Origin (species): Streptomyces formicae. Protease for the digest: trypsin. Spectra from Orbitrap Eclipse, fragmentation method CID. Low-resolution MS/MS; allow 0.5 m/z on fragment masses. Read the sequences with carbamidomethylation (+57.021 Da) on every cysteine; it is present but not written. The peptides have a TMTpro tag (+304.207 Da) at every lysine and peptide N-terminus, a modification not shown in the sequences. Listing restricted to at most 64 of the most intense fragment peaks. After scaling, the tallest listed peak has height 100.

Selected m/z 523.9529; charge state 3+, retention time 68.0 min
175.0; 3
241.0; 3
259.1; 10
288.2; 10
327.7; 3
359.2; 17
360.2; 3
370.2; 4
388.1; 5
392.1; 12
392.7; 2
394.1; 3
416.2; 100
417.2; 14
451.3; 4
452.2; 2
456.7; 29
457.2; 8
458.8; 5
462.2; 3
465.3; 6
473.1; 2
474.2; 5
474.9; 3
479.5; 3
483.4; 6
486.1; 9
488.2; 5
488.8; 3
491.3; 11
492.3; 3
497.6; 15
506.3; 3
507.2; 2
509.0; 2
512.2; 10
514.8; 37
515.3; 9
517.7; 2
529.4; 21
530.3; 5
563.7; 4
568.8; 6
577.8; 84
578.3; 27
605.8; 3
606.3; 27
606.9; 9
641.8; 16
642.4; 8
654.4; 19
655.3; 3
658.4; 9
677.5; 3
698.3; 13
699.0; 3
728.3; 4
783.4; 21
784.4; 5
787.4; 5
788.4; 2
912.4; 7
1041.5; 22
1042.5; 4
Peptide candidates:
#1 SVYEEEIGALR 99%
Modified residues: only the fixed ones | Calculated mass: 1568.8371 Da | Mass error: -0.1 ppm | Explained intensity: 68% | Bonds covered: 9 of 10 | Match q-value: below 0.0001 | Protein: Glutathione peroxidase (KY5_7782c, A0A291QLT8) | Taxon: Streptomyces formicae | Neutral mass: 1568.837 Da | Order not fixed by the main ion series: S1-V2
Marked peaks:
175.0; 3 [y1]
241.0; 3 [n/a]
259.1; 10 [n/a]
288.2; 10 [y2]
327.7; 3 [n/a]
359.2; 17 [y3]
360.2; 3 [y3 M+1]
370.2; 4 [n/a]
388.1; 5 [n/a]
392.1; 12 [b1 or b4^2]
392.7; 2 [n/a]
394.1; 3 [y7^2]
416.2; 100 [y4]
417.2; 14 [y4 M+1]
451.3; 4 [n/a]
452.2; 2 [n/a]
456.7; 29 [b5^2]
457.2; 8 [n/a]
458.8; 5 [y8^2]
462.2; 3 [n/a]
465.3; 6 [n/a]
473.1; 2 [n/a]
474.2; 5 [n/a]
474.9; 3 [n/a]
479.5; 3 [n/a]
483.4; 6 [n/a]
486.1; 9 [n/a]
488.2; 5 [n/a]
488.8; 3 [n/a]
491.3; 11 [b2]
492.3; 3 [b2 M+1]
497.6; 15 [n/a]
506.3; 3 [n/a]
507.2; 2 [n/a]
509.0; 2 [n/a]
512.2; 10 [b6-18^2 or y5-17]
514.8; 37 [n/a]
515.3; 9 [n/a]
517.7; 2 [n/a]
529.4; 21 [y5]
530.3; 5 [y5 M+1]
563.7; 4 [n/a]
568.8; 6 [n/a]
577.8; 84 [b7^2]
578.3; 27 [n/a]
605.8; 3 [n/a]
606.3; 27 [b8^2]
606.9; 9 [n/a]
641.8; 16 [b9^2]
642.4; 8 [n/a]
654.4; 19 [b3]
655.3; 3 [b3 M+1]
658.4; 9 [y6]
677.5; 3 [n/a]
698.3; 13 [b10^2]
699.0; 3 [n/a]
728.3; 4 [n/a]
783.4; 21 [b4]
784.4; 5 [b4 M+1]
787.4; 5 [y7]
788.4; 2 [y7 M+1]
912.4; 7 [b5]
1041.5; 22 [b6]
1042.5; 4 [b6 M+1]